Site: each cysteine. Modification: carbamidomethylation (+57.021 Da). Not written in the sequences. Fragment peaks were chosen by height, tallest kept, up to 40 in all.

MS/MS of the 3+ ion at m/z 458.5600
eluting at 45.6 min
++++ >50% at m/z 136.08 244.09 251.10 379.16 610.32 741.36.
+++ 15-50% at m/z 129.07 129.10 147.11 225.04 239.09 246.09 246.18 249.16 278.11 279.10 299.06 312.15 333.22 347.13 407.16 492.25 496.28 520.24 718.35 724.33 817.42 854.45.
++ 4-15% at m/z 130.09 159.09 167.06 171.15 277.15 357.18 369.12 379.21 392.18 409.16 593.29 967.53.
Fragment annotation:
* 147.11 = y1
* 246.18 = y2
* 333.22 = y3
* 496.28 = y4
* 610.32 = y5
* 741.36 = y6
* 854.45 = y7
* 967.53 = y8
* 129.07 = b2
* 244.09 = b3
* 407.16 = b4
* 520.24 = b5
* 129.10 = y1-H2O
* 130.09 = y1-NH3
* 593.29 = y5-NH3
* 724.33 = y6-NH3
* 379.16 = a4
* 492.25 = a5
* 246.09 = MN internal
* 249.16 = YI-CO internal
* 251.10 = YS internal
* 277.15 = YI internal
* 278.11 = NY internal
* 279.10 = DY internal
* 392.18 = DYI internal
* 409.16 = MNY internal
* 136.08 = imm(Y)
Top candidate: GADYIIMNYSVK
P(correct): 90%
Chemical formula: C62H96N14O19S
Mass error: -8.4 ppm
Protein match: START domain-containing protein 10 (STARD10, Q9Y365)
Residues: 140-151
Species: Homo sapiens
Observed mass: 1372.658 Da
Residues the ladder does not order: G1-A2

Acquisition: Sample organism: Homo sapiens. Precursors were fragmented using HCD.